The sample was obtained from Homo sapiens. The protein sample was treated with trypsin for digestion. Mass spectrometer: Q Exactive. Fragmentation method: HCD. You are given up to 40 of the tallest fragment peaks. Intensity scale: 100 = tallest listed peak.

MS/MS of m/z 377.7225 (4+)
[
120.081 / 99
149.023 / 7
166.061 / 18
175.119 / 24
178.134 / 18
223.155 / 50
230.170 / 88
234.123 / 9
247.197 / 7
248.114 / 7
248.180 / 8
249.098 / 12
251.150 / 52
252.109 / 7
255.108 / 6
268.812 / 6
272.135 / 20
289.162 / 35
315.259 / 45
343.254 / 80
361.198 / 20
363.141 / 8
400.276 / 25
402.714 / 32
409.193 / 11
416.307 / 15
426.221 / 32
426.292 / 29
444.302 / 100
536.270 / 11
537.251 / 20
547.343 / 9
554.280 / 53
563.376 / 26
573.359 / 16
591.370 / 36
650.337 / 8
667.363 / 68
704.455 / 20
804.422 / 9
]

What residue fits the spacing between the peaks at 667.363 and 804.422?
The spacing of 137.059 matches histidine (H), whose residue mass is 137.059.

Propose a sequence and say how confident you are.
1) (tmt)-LTFIHLQHNR (99%)

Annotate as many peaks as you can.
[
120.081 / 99 immonium F
149.023 / 7 unassigned
166.061 / 18 unassigned
175.119 / 24 y1
178.134 / 18 unassigned
223.155 / 50 IH-CO internal
230.170 / 88 tag ion
234.123 / 9 unassigned
247.197 / 7 unassigned
248.114 / 7 unassigned
248.180 / 8 unassigned
249.098 / 12 unassigned
251.150 / 52 IH internal
252.109 / 7 HN internal
255.108 / 6 unassigned
268.812 / 6 y6+++
272.135 / 20 y2-NH3
289.162 / 35 y2
315.259 / 45 a1
343.254 / 80 b1
361.198 / 20 unassigned
363.141 / 8 unassigned
400.276 / 25 unassigned
402.714 / 32 y6++
409.193 / 11 y3-NH3
416.307 / 15 a2
426.221 / 32 y3
426.292 / 29 b2-H2O
444.302 / 100 b2
536.270 / 11 y4-H2O
537.251 / 20 y4-NH3
547.343 / 9 unassigned
554.280 / 53 y4
563.376 / 26 a3
573.359 / 16 b3-H2O
591.370 / 36 b3
650.337 / 8 y5-NH3
667.363 / 68 y5
704.455 / 20 b4
804.422 / 9 y6
]

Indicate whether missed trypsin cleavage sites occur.
None present.